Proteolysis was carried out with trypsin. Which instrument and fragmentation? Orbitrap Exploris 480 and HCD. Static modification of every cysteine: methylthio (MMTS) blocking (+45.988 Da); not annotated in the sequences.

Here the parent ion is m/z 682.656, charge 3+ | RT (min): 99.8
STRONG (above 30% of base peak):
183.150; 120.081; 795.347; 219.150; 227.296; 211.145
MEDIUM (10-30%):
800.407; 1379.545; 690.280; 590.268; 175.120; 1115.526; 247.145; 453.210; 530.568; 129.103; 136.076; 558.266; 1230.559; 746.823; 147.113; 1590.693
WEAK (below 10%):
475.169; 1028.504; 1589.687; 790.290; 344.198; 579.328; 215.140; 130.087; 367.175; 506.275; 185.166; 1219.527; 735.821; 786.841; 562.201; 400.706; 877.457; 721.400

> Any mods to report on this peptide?
None to report.

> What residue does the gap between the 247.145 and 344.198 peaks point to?
The spacing comes out at 97.053. That corresponds to proline (P), residue mass 97.053.

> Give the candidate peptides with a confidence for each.
VFPIPLCDSGGNPLHYDR
ID confidence: confident, 99%

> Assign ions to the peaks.
int. PI-CO 183.150, imm. F 120.081, y14++ 795.347, a2 219.150, int. PI 211.145, y6 800.407, y12 1379.545, y12++ 690.280, y4 590.268, y1 175.120, y10 1115.526, b2 247.145, y3 453.210, imm. Y 136.076, y10++ 558.266, y11 1230.559, y13++ 746.823, y14 iso1 1590.693, int. PLCD 475.169, y14 1589.687, b3 344.198, y14-NH3++ 786.841, int. PLCDS 562.201, y6++ 400.706

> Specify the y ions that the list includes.
y1, y3, y4, y6, y10, y11, y12, y13 and y14.